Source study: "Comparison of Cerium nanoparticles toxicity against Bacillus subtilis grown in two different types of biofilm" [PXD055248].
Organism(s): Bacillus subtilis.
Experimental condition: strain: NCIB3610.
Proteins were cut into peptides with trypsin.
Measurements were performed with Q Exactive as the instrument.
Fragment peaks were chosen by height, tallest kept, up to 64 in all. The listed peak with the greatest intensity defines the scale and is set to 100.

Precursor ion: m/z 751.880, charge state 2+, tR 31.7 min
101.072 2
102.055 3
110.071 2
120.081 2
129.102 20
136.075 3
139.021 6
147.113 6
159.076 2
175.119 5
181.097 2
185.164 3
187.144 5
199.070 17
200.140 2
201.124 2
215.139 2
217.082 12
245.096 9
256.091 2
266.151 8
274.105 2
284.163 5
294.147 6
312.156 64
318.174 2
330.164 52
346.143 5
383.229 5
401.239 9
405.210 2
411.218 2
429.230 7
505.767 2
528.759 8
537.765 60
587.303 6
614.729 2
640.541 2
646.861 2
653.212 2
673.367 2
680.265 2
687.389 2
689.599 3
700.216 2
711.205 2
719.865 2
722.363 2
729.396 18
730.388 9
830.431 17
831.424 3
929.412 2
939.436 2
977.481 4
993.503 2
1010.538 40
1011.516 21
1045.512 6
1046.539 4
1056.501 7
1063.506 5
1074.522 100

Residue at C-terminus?
Lysine (K)

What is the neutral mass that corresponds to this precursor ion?
Result 1501.745 Da; calc: (m/z − 1.00728) × 2.

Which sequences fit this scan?
ESLVPM[+15.9949]TPNLSGNK 99%

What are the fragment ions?
102.055 = a1; 129.102 = y1-18; 147.113 = y1; 199.070 = b2-18; 201.124 = int. SL; 217.082 = b2; 245.096 = int. PM[+15.9949]; 312.156 = b3-18; 318.174 = y3; 330.164 = b3; 346.143 = int. PM[+15.9949]T; 401.239 = a4; 405.210 = y4; 411.218 = b4-18; 429.230 = b4; 505.767 = y10-64^2; 528.759 = y10-18^2; 537.765 = y10^2; 587.303 = y11^2; 729.396 = y7; 830.431 = y8; 977.481 = y9; 1056.501 = y10-18; 1074.522 = y10

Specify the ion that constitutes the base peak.
Assignment for m/z 1074.522: y10, i.e. the last 10 residues (PMTPNLSGNK), charge 1+.

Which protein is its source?
Aminopeptidase YwaD (ywaD, P25152), residues 180 to 193.

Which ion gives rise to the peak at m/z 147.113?
The peak at m/z 147.113 belongs to y1, i.e. the last residue (K), charge 1+.